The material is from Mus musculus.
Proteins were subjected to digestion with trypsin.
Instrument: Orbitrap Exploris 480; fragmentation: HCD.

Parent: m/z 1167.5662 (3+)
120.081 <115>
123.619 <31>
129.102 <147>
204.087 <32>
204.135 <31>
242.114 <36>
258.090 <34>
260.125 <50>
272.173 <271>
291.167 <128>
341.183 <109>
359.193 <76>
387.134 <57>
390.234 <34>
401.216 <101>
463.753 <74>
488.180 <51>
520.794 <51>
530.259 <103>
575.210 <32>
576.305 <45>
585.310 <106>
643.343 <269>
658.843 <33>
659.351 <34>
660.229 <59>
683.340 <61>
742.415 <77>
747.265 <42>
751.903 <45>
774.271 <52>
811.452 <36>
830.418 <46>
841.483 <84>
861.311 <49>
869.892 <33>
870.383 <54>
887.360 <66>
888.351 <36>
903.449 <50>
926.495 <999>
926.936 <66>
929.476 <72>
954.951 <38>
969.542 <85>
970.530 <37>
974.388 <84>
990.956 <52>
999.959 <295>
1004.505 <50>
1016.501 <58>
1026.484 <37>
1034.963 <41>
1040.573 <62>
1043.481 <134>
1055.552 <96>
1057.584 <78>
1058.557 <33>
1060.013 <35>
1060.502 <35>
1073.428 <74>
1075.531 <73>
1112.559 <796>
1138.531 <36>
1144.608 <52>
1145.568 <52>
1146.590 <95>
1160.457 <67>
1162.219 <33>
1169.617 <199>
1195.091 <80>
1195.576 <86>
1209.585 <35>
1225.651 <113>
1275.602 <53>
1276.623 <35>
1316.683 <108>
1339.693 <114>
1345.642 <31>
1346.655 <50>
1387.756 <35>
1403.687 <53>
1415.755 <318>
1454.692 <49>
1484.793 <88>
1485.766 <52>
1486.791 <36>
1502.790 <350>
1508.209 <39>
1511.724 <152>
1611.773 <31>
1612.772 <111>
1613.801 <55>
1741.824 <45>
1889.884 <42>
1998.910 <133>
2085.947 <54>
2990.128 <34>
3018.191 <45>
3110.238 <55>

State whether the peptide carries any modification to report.
Yes, carbamidomethylation on C18.

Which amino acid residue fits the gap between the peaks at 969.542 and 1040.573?
It works out to 71.031, which fits alanine (A) (residue mass 71.037).

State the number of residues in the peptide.
34 amino acid residues.

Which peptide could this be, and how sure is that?
1) SATVKPGTVGAAEFVSPC[Carbamidomethyl]ETGDNIGEPSVLEEPR: near certain

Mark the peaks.
y8 at 926.495, y10 at 1112.559, b16 at 1502.790, b15 at 1415.755, y18 2+ at 999.959, y2 at 272.173, y5 at 643.343, b13 at 1169.617, y14 at 1511.724, y19 2+ at 1043.481, y18 at 1998.910, imm. F at 120.081, y12 at 1339.693, y11 at 1225.651, y15 at 1612.772, b4-H2O at 341.183, b14 at 1316.683, b13 2+ at 585.310, y4 at 530.259, y3 at 401.216, y9 at 1055.552, b16-H2O at 1484.793, b11 at 969.542, b9 at 841.483, b24 2+ at 1195.091, b8 at 742.415, b4 at 359.193, y8 2+ at 463.753, b12 at 1040.573, internal PC[Carbamidomethyl]ETGD at 660.229, internal PC[Carbamidomethyl]E at 387.134, y19 at 2085.947, b16-NH3 at 1485.766, y18-H2O 2+ at 990.956, internal PC[Carbamidomethyl]ET at 488.180, b12 2+ at 520.794, b3 at 260.125, y13 at 1454.692, y16 at 1741.824, b16 2+ at 751.903, b13-H2O 2+ at 576.305, y19-NH3 2+ at 1034.963, b3-H2O at 242.114, b23 2+ at 1138.531, a15 at 1387.756, internal PC[Carbamidomethyl] at 258.090, b14 2+ at 658.843

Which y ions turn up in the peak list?
y2, y3, y4, y5, y8, y9, y10, y11, y12, y13, y14, y15, y16, y18 and y19.

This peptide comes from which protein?
TP53-binding protein 1 (Tp53bp1, P70399), residues 1683 to 1716 (shared; other genes: 1).

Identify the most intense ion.
It is y8 at m/z 926.495: the last 8 residues (PSVLEEPR), charge 1+.

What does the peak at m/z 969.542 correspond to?
mz=969.542; ion=b11; description=the first 11 residues (SATVKPGTVGA), charge 1+